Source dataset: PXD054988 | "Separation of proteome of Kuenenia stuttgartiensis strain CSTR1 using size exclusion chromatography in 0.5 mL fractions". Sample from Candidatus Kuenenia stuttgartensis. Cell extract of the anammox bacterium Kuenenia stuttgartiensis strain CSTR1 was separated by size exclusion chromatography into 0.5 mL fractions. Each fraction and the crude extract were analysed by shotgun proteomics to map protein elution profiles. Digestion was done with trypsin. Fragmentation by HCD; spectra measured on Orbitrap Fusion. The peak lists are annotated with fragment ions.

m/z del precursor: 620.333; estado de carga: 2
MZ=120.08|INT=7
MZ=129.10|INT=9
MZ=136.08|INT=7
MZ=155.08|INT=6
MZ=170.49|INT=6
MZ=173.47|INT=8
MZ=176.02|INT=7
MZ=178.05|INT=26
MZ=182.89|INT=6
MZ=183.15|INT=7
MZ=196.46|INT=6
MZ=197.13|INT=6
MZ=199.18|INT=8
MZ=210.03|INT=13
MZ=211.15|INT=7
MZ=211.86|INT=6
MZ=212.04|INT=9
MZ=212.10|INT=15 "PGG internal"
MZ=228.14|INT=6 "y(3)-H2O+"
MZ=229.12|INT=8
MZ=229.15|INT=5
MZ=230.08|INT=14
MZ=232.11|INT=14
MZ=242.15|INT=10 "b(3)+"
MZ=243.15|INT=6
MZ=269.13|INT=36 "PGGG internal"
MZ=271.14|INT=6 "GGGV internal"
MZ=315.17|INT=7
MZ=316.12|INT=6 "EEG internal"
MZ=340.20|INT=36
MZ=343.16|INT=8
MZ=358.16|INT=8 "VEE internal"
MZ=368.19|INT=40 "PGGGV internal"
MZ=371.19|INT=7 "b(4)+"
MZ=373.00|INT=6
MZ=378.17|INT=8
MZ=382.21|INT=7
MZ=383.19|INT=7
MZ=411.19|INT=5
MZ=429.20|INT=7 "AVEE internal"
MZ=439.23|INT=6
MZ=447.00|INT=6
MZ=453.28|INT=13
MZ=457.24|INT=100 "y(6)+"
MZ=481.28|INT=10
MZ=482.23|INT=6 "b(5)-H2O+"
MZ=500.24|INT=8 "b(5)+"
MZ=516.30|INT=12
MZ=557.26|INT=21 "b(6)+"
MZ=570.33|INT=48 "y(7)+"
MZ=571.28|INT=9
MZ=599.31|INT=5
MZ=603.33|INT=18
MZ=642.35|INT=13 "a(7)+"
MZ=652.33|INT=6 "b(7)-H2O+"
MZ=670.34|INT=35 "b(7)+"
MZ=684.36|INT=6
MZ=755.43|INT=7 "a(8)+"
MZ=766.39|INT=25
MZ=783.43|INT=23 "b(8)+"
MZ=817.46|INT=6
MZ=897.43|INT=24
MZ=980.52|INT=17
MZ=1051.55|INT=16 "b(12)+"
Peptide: AAVEEGILPGGGVA (0.99)
Formula: C54H90N14O19; Calculated mass: 1238.6507 Da; Bonds covered: 7 of 13; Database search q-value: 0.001; Termini: one end was not made by the enzyme; Stretches of unproven order: A1-V3, P9-G12, V13-A14